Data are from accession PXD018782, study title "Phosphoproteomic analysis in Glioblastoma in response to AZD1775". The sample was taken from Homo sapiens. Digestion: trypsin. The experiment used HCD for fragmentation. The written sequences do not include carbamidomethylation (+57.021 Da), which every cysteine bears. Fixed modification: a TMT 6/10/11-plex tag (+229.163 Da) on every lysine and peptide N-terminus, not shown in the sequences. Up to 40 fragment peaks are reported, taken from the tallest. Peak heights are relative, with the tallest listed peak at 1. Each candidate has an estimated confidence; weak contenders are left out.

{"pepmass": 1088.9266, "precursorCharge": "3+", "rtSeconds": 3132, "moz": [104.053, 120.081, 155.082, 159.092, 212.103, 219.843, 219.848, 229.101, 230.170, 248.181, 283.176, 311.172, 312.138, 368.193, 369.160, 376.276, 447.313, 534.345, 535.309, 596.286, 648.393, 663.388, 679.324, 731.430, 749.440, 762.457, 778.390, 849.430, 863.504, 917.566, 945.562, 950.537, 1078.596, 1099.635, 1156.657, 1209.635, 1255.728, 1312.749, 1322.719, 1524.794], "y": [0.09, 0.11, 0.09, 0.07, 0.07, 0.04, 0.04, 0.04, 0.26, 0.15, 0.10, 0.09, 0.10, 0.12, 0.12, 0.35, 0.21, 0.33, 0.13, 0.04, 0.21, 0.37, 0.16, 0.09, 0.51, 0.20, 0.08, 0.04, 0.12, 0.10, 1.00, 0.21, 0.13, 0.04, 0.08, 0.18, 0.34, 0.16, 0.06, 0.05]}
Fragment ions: 376.276: y1 +K, 447.313: y2 +A, 534.345: y3 +S, 663.388: y4 +E, 762.457: y5 +V, 863.504: y6 +T, 950.537: y7 +S, 1078.596: y8 +Q, 1209.635: y9 +M, 1322.719: y10 +L, 1524.794: y12 +AM, 535.309: b3 +ASF, 648.393: b4 +I, 749.440: b5 +T, 945.562: b7 +PV, 1099.635: b9 +PG, 1156.657: b10 +G, 1255.728: b11 +V, 1312.749: b12 +G, 731.430: b5-H2O, 917.566: a7, 155.082: PG internal, 212.103: PGG internal, 229.101: PM internal, 311.172: VPGG internal, 368.193: PGGVG internal, 104.053: immonium M, 120.081: immonium F, 230.170: tag ion
Suggested sequence: ASFITPVPGGVGPMTVAMLMQSTVESAK
Confidence: 99%
Chemical formula: C139[13C]8H244N32[15N]2O42S3 | Monoisotopic mass: 3263.7374 Da | Precursor error: +6.3 ppm | Bonds covered: 19 of 27 | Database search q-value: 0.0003 | Protein match: C-1-tetrahydrofolate synthase, cytoplasmic (MTHFD1, P11586) | Taxon: Homo sapiens | Observed mass: 3263.758 Da